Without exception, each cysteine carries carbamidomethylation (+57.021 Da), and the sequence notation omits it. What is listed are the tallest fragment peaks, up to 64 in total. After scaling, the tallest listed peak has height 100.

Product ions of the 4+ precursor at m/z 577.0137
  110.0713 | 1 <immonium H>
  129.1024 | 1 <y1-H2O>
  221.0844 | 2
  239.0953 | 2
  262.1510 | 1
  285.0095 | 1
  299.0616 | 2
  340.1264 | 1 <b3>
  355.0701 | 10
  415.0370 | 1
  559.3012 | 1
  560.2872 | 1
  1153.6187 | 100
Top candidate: SN(+0.98)HISQEGVM(+15.99)HKEYCVNQK, speculative
Measured neutral mass: 2304.026 Da

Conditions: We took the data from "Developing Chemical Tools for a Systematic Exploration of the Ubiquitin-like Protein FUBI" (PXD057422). The sample derives from Homo sapiens. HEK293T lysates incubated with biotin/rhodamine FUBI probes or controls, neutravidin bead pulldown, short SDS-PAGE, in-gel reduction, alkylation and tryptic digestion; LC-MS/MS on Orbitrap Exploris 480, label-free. Recorded for this sample: strain: HEK293T; material: cell lysate pulldown; extract: neutravidin affinity pulldown. Protein digestion was performed with trypsin. Data were collected on Orbitrap Exploris 480. Note that fragments of known charge are reported as if singly charged.